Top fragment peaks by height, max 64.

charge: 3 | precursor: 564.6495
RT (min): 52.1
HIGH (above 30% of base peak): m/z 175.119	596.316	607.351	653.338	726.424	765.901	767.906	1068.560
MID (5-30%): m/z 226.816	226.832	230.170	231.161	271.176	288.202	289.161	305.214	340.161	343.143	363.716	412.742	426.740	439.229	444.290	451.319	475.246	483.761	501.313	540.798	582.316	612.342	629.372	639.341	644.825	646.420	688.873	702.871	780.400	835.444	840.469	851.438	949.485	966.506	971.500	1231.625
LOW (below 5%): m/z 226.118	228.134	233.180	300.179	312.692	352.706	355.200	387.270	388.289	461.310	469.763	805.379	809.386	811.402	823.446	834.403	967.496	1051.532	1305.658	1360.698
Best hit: (tmtpro)-RYPMNPQNVIR 99%
Mass error: +0.3 ppm
Matched intensity: 63%
Bonds covered: 10 of 10
Source protein: Hydrolase, alpha/beta fold family (Bd2417, Q6MKH5)
Location: 168-178
Organism: Bdellovibrio bacteriovorus
Residues whose order the peaks leave open: none
Peak identities: 175.119 y1, 288.202 y2, 387.270 y3, 501.313 y4, 629.372 y5, 726.424 y6, 363.716 y6²⁺, 840.469 y7, 971.500 y8, 1068.560 y9, 1231.625 y10, 461.310 b1, 231.161 b1²⁺, 312.692 b2²⁺, 426.740 b4²⁺, 966.506 b5, 483.761 b5²⁺, 596.316 b7²⁺, 1305.658 b8, 653.338 b8²⁺, 702.871 b9²⁺, 271.176 y2-NH3, 612.342 y5-NH3, 355.200 y6-NH3²⁺, 823.446 y7-NH3, 1051.532 y9-NH3, 607.351 b2-NH3, 352.706 b3-NH3²⁺, 835.444 b4-NH3, 949.485 b5-NH3, 475.246 b5-NH3²⁺, 644.825 b8-NH3²⁺, 226.118 int(PQ), 340.161 int(NPQ), 343.143 int(PMN), 439.229 int(PQNV), 305.214 whole tag

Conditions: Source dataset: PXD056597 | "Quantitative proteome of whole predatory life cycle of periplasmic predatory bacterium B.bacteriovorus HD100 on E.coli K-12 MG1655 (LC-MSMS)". Organism(s): Bdellovibrio bacteriovorus HD100. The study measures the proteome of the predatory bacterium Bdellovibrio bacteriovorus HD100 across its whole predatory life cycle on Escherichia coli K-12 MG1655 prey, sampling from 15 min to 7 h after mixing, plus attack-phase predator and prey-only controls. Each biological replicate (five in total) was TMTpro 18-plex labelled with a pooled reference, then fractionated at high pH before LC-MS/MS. Experimental condition: strain: HD100 and K-12 MG1655; material: cell pellet; genotype: wild type; medium: Ca/HEPES buffer. Protein digestion was performed with trypsin. Recorded on Orbitrap Fusion Lumos.